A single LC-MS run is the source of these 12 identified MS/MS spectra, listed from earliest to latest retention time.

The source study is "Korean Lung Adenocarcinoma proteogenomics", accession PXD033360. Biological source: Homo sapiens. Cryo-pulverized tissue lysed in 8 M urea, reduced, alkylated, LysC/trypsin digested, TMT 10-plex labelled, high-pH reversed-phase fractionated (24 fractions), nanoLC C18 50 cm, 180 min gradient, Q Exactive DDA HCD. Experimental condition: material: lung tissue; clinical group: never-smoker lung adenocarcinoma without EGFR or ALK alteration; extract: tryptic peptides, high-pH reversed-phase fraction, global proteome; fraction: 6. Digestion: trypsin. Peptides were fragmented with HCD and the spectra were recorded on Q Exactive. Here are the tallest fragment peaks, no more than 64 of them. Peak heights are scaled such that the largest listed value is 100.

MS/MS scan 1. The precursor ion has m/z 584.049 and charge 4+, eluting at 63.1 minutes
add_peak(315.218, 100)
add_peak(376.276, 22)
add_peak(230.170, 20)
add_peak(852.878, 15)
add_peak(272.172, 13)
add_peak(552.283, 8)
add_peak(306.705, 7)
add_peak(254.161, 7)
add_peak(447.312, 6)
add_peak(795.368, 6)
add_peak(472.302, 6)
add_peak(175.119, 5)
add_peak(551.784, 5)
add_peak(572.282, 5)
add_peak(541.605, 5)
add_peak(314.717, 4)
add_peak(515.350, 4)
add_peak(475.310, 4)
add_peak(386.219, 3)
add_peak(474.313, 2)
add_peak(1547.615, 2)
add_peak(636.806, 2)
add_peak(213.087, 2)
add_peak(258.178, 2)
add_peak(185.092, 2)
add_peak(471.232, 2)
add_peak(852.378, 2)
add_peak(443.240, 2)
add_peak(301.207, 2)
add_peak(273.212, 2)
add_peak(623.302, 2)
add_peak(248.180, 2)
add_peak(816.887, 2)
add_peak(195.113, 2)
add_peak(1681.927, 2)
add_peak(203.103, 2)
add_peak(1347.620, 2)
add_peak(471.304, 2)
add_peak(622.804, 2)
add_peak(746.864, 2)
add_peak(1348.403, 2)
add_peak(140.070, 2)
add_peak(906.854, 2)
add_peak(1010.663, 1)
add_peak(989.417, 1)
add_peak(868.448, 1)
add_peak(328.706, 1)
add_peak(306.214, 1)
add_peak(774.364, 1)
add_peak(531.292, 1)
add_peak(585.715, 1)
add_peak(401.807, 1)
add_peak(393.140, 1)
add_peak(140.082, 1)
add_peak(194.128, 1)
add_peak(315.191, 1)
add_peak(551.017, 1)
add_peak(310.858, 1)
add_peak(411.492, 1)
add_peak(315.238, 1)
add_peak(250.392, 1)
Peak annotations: 376.28 [y1], 315.22 [y3 2+], 531.29 [y7 2+], 301.21 [b1], 328.71 [b4 2+], 386.22 [b5 2+], 443.24 [b6 2+], 572.28 [b8 2+], 636.81 [b9 2+], 795.37 [b12 2+], 852.88 [b13 2+], 515.35 [y2-NH3], 258.18 [y2-NH3 2+], 306.71 [y3-NH3 2+], 868.45 [b6-NH3], 273.21 [a1], 185.09 [internal DP-CO], 203.10 [internal TT], 213.09 [internal DP], 254.16 [internal PR], 471.23 [internal AQRD], 230.17 [whole tag]
Leading candidate: (tmt)-AAQRDNEEETTDDPRK(tmt)
Confidence: 99%
Other contenders: none

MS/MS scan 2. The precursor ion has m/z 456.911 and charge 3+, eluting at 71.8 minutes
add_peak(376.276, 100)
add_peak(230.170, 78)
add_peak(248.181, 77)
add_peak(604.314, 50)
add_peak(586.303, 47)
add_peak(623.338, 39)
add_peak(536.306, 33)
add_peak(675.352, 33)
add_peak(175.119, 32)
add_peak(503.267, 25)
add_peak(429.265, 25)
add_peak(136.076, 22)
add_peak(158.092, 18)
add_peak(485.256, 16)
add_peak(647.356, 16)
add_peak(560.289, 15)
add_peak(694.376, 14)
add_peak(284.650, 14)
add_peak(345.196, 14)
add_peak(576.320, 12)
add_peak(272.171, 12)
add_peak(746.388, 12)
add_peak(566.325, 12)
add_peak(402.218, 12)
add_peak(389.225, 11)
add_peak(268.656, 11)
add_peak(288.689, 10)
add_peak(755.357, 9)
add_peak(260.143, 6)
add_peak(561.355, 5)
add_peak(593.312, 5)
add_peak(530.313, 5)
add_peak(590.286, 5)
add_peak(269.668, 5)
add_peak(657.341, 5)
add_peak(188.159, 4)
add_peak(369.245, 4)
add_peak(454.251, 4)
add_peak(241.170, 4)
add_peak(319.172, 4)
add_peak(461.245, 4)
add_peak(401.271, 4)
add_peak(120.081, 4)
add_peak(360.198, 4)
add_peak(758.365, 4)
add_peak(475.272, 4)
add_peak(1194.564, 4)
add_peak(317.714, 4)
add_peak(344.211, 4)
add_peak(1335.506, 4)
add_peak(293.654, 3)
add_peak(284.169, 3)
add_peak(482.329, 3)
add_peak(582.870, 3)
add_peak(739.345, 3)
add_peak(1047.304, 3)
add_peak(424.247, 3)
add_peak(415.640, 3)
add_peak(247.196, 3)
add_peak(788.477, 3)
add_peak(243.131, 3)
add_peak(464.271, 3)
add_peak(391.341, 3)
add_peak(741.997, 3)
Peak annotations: 376.28 [y1], 536.31 [y2], 268.66 [y2 2+], 623.34 [y3], 694.38 [y4], 345.20 [b1], 402.22 [b2], 503.27 [b3], 604.31 [b4], 675.35 [b5], 746.39 [b6], 260.14 [y2-NH3 2+], 485.26 [b3-H2O], 586.30 [b4-H2O], 657.34 [b5-H2O], 475.27 [a3], 576.32 [a4], 647.36 [a5], 230.17 [whole tag]
Leading candidate: (tmt)-DGTTAASC(cam)K(tmt)
Confidence: 99%
Other contenders: none

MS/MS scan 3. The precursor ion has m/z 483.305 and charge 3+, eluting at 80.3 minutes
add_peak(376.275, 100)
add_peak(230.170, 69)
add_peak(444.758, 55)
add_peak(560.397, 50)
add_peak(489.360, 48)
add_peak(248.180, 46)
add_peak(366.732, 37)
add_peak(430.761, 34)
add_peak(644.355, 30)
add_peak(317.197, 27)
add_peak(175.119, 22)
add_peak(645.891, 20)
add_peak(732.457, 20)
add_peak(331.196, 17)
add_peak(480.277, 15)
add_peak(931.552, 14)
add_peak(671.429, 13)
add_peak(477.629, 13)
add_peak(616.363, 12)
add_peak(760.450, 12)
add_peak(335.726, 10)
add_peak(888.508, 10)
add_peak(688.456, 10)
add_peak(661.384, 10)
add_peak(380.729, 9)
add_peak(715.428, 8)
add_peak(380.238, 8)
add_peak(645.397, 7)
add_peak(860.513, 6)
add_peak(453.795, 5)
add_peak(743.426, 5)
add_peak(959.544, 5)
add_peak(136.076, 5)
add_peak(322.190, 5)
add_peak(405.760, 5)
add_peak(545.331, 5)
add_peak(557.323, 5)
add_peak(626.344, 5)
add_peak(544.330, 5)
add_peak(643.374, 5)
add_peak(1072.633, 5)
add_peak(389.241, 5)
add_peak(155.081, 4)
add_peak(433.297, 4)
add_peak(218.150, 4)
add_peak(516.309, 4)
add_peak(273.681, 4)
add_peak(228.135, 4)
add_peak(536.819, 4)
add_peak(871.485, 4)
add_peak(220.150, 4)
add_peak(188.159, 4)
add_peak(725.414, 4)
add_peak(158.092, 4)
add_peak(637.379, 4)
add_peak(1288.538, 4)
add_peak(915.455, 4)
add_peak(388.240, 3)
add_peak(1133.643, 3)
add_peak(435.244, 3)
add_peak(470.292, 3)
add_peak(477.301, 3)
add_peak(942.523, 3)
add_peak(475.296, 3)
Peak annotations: 376.28 [y1], 489.36 [y2], 560.40 [y3], 688.46 [y4], 661.38 [b4], 331.20 [b4 2+], 760.45 [b5], 380.73 [b5 2+], 888.51 [b6], 444.76 [b6 2+], 959.54 [b7], 480.28 [b7 2+], 1072.63 [b8], 536.82 [b8 2+], 671.43 [y4-NH3], 470.29 [b2-NH3], 557.32 [b3-NH3], 643.37 [b4-H2O], 644.36 [b4-NH3], 322.19 [b4-H2O 2+], 743.43 [b5-NH3], 871.49 [b6-NH3], 942.52 [b7-NH3], 732.46 [a5], 860.51 [a6], 931.55 [a7], 477.30 [parent-H2O 3+], 477.63 [parent-NH3 3+], 228.14 [internal VQ], 230.17 [whole tag]
Leading candidate: (tmt)-RTSSVQALK(tmt)
Confidence: 99%
Other contenders: none

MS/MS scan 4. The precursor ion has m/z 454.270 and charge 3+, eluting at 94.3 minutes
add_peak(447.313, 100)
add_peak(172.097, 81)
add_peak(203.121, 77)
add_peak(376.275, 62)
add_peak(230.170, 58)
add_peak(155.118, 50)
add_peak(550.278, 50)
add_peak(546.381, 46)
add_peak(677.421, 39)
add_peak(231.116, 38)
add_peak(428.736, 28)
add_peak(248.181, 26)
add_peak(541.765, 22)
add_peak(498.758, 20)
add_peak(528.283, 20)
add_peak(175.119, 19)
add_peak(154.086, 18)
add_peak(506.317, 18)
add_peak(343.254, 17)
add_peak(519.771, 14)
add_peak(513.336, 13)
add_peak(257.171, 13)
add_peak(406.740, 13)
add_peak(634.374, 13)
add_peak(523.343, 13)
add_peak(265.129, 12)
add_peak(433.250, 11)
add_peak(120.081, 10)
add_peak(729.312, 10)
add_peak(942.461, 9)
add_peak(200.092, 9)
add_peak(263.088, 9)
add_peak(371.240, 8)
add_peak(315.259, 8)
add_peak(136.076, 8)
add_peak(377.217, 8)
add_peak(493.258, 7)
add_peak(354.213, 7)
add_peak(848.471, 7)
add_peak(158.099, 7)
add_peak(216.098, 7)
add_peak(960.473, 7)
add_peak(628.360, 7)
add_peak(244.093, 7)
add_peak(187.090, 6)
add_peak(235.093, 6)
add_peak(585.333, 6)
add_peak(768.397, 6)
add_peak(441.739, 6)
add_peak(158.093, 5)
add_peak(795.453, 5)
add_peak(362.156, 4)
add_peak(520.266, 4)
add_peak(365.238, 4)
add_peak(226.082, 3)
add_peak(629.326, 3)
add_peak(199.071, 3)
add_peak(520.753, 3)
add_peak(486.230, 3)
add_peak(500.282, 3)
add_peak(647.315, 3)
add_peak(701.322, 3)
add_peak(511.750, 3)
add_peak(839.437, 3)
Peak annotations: 376.28 [y1], 513.34 [y2], 257.17 [y2 2+], 628.36 [y3], 343.25 [b1], 506.32 [b2], 634.37 [b3], 848.47 [b5], 315.26 [a1], 136.08 [imm. Y], 230.17 [whole tag]
Leading candidate: (tmt)-IYQVDHK(tmt)
Confidence: 90%
Other contenders: none

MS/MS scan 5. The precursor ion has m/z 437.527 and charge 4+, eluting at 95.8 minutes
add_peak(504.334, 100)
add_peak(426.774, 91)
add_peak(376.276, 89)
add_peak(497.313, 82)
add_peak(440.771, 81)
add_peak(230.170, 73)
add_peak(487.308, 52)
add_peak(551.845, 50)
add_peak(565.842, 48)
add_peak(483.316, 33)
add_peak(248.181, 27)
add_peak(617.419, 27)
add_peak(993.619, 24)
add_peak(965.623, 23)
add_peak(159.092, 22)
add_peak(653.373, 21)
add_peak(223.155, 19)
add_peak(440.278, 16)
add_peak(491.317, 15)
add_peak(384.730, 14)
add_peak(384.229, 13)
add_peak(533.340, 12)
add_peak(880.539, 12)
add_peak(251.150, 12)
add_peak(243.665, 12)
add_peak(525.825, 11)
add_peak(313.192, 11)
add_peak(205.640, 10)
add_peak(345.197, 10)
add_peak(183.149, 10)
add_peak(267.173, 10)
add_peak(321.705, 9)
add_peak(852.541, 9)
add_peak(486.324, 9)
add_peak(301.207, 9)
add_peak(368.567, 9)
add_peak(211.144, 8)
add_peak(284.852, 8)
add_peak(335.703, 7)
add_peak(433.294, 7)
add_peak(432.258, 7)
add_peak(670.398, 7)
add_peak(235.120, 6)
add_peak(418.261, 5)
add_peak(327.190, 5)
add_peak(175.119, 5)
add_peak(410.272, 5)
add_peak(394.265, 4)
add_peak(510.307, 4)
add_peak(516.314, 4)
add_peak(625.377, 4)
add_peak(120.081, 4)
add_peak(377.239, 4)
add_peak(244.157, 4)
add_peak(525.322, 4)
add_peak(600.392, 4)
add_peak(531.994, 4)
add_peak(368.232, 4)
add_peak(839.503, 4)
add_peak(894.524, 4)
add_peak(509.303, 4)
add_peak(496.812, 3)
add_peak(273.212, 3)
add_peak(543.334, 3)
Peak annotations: 376.28 [y1], 504.33 [y2], 617.42 [y3], 377.24 [b1], 533.34 [b2], 267.17 [b2 2+], 670.40 [b3], 335.70 [b3 2+], 384.23 [b4 2+], 880.54 [b5], 440.77 [b5 2+], 993.62 [b6], 497.31 [b6 2+], 565.84 [b7 2+], 486.32 [y2-H2O], 487.31 [y2-NH3], 244.16 [y2-NH3 2+], 600.39 [y3-NH3], 516.31 [b2-NH3], 653.37 [b3-NH3], 327.19 [b3-NH3 2+], 432.26 [b5-NH3 2+], 852.54 [a5], 965.62 [a6], 183.15 [internal PL-CO], 211.14 [internal PL], 223.16 [internal LH-CO], 235.12 [internal HP], 251.15 [internal LH], 120.08 [imm. F], 230.17 [whole tag]
Leading candidate: (tmt)-FRHPLLHIQK(tmt)
Confidence: 99%
Other contenders: none

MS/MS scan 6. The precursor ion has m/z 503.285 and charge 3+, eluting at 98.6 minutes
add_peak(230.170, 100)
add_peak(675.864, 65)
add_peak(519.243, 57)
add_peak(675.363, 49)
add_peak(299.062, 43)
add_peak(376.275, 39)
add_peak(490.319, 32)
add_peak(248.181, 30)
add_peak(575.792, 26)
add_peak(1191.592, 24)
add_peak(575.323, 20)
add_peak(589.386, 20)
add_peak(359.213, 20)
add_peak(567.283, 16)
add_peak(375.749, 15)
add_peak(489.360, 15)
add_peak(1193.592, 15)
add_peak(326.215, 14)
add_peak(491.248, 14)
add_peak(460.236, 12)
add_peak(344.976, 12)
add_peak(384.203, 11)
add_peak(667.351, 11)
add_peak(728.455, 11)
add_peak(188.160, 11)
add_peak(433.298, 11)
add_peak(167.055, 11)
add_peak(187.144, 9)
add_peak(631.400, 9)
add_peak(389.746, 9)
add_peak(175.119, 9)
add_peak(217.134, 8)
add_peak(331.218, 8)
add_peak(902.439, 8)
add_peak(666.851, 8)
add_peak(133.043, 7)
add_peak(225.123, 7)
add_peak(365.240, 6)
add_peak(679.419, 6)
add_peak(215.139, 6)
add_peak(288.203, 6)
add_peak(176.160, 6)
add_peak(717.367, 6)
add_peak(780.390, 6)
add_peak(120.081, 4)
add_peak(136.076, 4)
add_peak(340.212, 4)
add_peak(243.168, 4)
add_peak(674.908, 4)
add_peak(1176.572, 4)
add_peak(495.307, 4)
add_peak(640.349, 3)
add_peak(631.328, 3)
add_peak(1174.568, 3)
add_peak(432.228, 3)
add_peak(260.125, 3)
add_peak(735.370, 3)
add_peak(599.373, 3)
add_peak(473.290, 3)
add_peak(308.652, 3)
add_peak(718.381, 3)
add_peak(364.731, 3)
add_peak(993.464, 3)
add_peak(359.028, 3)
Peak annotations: 376.28 [y1], 490.32 [y2], 589.39 [y3], 495.31 [y6 2+], 575.32 [y7 2+], 359.21 [b1], 519.24 [b2], 460.24 [b5 2+], 473.29 [y2-NH3], 728.46 [y4-NH3], 364.73 [y4-NH3 2+], 902.44 [b5-NH3], 331.22 [a1], 491.25 [a2], 120.08 [imm. F], 133.04 [imm. C(cam)], 230.17 [whole tag]
Leading candidate: (tmt)-EC(cam)PFRVNK(tmt)
Confidence: 99%
Other contenders: none

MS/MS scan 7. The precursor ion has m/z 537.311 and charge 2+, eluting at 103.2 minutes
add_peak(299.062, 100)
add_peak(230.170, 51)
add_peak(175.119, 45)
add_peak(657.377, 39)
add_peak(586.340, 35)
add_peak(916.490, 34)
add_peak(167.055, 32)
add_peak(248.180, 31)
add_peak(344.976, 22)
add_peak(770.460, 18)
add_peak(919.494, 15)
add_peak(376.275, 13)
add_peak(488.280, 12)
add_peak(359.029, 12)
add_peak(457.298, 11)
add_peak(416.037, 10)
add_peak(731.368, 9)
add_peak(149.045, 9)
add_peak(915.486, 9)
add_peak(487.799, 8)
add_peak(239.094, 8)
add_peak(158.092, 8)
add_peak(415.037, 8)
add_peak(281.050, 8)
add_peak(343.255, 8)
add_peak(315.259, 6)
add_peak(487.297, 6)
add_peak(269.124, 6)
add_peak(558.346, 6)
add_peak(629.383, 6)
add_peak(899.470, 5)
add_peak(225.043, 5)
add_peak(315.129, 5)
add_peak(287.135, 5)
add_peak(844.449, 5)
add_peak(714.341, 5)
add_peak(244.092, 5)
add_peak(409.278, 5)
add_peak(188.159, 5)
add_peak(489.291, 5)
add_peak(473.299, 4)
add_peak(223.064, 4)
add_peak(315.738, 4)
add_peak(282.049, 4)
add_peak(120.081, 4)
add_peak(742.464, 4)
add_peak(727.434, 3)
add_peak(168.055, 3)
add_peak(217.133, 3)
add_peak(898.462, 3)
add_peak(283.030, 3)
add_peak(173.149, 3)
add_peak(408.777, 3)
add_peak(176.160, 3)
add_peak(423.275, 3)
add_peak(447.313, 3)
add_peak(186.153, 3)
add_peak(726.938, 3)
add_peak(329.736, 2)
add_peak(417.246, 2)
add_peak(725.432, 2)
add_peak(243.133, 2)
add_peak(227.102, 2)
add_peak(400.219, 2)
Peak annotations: 175.12 [y1], 417.25 [y3], 488.28 [y4], 731.37 [y6], 343.26 [b1], 457.30 [b2], 586.34 [b3], 657.38 [b4], 770.46 [b5], 158.09 [y1-NH3], 287.14 [y2-NH3], 400.22 [y3-NH3], 714.34 [y6-NH3], 315.26 [a1], 558.35 [a3], 629.38 [a4], 742.46 [a5], 315.13 [internal NEA], 230.17 [whole tag]
Leading candidate: (tmt)-LNEALER
Confidence: 99%
Other contenders: none

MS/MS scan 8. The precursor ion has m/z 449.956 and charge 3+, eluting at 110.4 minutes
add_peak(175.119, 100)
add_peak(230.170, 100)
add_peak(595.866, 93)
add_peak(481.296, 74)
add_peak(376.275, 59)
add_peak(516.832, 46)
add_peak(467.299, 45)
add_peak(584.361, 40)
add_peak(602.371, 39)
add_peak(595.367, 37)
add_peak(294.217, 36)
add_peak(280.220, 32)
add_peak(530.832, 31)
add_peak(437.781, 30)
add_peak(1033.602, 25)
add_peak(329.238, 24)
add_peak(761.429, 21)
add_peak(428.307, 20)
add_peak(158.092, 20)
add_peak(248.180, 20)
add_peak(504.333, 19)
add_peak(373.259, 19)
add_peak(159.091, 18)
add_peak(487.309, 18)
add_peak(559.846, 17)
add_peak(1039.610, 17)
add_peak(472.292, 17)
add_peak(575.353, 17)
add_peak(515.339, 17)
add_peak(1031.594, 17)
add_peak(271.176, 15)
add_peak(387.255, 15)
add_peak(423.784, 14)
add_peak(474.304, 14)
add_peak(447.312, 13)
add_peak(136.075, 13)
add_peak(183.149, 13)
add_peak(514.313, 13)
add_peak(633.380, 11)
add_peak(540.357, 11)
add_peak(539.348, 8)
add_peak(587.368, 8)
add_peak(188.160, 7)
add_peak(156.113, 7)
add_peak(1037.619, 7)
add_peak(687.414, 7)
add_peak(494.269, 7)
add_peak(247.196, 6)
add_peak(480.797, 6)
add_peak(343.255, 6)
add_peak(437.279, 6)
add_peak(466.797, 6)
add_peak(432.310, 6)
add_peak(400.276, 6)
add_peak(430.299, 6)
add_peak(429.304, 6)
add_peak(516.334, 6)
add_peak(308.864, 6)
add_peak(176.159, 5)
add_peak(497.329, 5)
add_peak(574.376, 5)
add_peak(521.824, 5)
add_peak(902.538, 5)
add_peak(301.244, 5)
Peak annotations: 175.12 [y1], 474.30 [y4], 575.35 [y5], 761.43 [y6], 294.22 [b1 2+], 387.26 [b2 2+], 437.78 [b3 2+], 481.30 [b4 2+], 530.83 [b5 2+], 587.37 [b6 2+], 158.09 [y1-NH3], 271.18 [y2-NH3], 472.29 [b4-H2O 2+], 521.82 [b5-H2O 2+], 159.09 [imm. W], 230.17 [whole tag]
Leading candidate: (tmt)-K(tmt)WTSVIR
Confidence: 99%
Other contenders: none

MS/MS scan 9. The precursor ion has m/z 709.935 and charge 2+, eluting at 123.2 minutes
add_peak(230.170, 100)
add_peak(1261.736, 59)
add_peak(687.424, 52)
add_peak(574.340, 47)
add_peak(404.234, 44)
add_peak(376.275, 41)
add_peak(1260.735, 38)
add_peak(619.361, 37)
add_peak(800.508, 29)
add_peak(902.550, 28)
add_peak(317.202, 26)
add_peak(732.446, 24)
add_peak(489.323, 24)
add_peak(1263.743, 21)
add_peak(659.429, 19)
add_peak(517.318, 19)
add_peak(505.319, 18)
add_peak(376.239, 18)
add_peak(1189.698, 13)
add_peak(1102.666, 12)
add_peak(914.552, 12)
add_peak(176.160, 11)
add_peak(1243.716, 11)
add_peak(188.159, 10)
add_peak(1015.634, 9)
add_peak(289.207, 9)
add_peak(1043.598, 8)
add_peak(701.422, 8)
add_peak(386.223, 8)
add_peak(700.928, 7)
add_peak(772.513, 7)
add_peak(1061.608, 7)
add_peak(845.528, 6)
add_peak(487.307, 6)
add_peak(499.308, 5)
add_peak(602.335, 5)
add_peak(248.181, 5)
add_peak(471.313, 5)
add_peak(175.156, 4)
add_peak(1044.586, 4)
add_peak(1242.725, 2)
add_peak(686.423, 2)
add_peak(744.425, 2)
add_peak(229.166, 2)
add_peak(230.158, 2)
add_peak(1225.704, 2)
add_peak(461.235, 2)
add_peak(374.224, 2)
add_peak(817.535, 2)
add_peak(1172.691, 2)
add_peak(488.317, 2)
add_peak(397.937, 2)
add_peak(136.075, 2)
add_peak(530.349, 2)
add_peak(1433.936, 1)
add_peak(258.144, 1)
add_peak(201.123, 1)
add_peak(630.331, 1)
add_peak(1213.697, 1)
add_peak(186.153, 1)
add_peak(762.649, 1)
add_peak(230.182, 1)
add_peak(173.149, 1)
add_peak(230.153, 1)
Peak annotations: 376.28 [y1], 505.32 [y2], 619.36 [y3], 732.45 [y4], 845.53 [y5], 902.55 [y6], 1015.63 [y7], 1102.67 [y8], 317.20 [b1], 404.23 [b2], 517.32 [b3], 574.34 [b4], 687.42 [b5], 800.51 [b6], 914.55 [b7], 1043.60 [b8], 487.31 [y2-H2O], 602.34 [y3-NH3], 386.22 [b2-H2O], 499.31 [b3-H2O], 289.21 [a1], 376.24 [a2], 489.32 [a3], 659.43 [a5], 772.51 [a6], 700.93 [parent-H2O 2+], 701.42 [parent-NH3 2+], 201.12 [internal SI], 258.14 [internal SIG], 230.17 [whole tag]
Leading candidate: (tmt)-SSIGLINEK(tmt)
Confidence: 99%
Other contenders: none

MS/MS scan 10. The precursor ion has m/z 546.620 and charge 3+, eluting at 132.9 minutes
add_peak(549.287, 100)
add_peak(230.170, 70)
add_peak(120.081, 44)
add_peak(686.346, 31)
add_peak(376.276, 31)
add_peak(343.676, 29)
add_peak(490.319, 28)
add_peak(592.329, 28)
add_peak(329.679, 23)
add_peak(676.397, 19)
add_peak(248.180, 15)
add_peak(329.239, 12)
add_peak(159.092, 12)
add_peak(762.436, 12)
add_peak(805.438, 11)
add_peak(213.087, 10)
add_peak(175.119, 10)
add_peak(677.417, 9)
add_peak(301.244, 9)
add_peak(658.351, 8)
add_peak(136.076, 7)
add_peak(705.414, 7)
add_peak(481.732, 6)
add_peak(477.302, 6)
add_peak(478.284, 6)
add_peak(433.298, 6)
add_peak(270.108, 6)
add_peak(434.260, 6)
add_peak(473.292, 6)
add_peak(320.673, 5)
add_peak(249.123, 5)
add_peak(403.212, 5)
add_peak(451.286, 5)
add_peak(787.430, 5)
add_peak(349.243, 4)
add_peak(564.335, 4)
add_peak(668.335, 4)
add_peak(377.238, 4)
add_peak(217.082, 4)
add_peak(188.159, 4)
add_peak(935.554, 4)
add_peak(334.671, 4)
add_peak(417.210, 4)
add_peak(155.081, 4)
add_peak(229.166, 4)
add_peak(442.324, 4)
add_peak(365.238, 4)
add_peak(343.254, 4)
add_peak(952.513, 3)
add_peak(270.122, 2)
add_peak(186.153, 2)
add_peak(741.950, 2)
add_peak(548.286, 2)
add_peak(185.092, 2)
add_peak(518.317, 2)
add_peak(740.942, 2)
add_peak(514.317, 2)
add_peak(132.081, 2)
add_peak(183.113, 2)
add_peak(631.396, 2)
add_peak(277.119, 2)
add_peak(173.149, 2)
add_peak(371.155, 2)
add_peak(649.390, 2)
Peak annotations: 376.28 [y1], 490.32 [y2], 676.40 [y3], 805.44 [y4], 952.51 [y5], 377.24 [b1], 434.26 [b2], 549.29 [b3], 686.35 [b4], 343.68 [b4 2+], 417.21 [b5 2+], 481.73 [b6 2+], 473.29 [y2-NH3], 787.43 [y4-H2O], 668.34 [b4-H2O], 334.67 [b4-H2O 2+], 349.24 [a1], 658.35 [a4], 249.12 [internal FE-CO], 277.12 [internal FE], 120.08 [imm. F], 159.09 [imm. W], 230.17 [whole tag]
Leading candidate: (tmt)-FGDHFEWNK(tmt)
Confidence: 99%
Other contenders: none

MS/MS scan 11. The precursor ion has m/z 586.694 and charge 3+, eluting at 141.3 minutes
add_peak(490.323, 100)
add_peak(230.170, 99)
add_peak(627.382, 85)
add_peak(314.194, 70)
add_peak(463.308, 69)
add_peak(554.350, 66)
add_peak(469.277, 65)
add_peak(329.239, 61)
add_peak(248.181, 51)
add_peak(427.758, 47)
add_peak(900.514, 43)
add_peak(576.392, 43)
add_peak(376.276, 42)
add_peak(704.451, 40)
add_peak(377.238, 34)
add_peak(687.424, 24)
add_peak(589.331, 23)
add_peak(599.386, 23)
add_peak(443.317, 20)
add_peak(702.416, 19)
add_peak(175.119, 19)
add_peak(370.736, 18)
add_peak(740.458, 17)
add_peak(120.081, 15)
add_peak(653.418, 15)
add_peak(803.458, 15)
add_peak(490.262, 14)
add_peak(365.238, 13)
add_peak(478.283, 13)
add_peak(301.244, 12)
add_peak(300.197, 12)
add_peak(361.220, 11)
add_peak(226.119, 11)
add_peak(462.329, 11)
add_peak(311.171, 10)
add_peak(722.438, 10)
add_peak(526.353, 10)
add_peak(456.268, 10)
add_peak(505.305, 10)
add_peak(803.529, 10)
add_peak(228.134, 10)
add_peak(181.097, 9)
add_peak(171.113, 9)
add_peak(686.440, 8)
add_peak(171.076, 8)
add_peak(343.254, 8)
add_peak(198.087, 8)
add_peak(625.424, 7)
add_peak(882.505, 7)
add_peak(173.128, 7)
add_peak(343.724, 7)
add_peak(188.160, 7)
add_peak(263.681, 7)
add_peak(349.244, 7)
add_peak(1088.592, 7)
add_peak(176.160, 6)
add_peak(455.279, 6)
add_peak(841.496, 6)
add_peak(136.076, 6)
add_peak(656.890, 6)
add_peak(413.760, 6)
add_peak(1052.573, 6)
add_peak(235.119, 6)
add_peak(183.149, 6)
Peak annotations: 376.28 [y1], 463.31 [y2], 576.39 [y3], 704.45 [y4], 377.24 [b1], 490.32 [b2], 627.38 [b3], 314.19 [b3 2+], 740.46 [b4], 370.74 [b4 2+], 427.76 [b5 2+], 478.28 [b6 2+], 686.44 [y4-H2O], 687.42 [y4-NH3], 343.72 [y4-H2O 2+], 469.28 [b6-H2O 2+], 349.24 [a1], 462.33 [a2], 599.39 [a3], 228.13 [internal LN], 120.08 [imm. F], 230.17 [whole tag]
Leading candidate: (tmt)-FLHLNTVQLSK(tmt)
Confidence: 99%
Other contenders: none

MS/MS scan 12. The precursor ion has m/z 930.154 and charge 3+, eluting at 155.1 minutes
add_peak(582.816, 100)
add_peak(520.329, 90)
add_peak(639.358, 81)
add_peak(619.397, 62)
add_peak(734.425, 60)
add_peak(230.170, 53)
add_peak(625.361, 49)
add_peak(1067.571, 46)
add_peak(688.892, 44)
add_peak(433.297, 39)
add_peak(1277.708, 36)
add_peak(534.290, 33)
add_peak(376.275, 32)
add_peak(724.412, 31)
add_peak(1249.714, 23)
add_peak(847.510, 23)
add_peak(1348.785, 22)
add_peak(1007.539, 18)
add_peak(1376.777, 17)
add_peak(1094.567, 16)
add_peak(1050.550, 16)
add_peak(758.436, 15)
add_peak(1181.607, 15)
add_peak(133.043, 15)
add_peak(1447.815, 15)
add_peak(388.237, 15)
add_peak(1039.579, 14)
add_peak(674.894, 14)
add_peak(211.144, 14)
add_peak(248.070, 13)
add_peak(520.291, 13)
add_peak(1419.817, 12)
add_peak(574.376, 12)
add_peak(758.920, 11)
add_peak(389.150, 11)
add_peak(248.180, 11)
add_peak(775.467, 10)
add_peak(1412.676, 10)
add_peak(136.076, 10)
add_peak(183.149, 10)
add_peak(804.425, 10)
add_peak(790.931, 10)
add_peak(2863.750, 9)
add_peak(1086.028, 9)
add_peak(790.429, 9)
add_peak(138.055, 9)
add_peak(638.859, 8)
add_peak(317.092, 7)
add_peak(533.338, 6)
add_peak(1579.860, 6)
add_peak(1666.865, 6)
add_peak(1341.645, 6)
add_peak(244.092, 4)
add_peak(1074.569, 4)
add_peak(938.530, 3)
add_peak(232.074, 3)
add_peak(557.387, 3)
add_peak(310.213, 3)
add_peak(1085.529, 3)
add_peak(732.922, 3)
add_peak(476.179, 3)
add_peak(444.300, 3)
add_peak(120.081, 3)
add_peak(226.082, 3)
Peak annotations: 376.28 [y1], 433.30 [y2], 520.33 [y3], 619.40 [y4], 734.43 [y5], 847.51 [y6], 1007.54 [y7], 1094.57 [y8], 1181.61 [y9], 1341.65 [y10], 1412.68 [y11], 533.34 [b2], 775.47 [b4], 388.24 [b4 2+], 938.53 [b5], 1067.57 [b6], 534.29 [b6 2+], 582.82 [b7 2+], 1277.71 [b8], 639.36 [b8 2+], 1376.78 [b9], 688.89 [b9 2+], 1447.82 [b10], 724.41 [b10 2+], 804.43 [b11 2+], 1085.53 [b16 2+], 758.44 [b4-NH3], 1050.55 [b6-NH3], 1039.58 [a6], 1249.71 [a8], 1348.79 [a9], 1419.82 [a10], 183.15 [internal PL-CO], 211.14 [internal PL], 232.07 [internal AC(cam)], 248.07 [internal C(cam)S], 310.21 [internal PLV], 389.15 [internal C(cam)LD], 476.18 [internal SC(cam)LD], 120.08 [imm. F], 133.04 [imm. C(cam)], 136.08 [imm. Y], 230.17 [whole tag]
Leading candidate: (tmt)-FRIEYEPLVAC(cam)SSC(cam)LDVSGK(tmt)
Confidence: 99%
Other contenders: none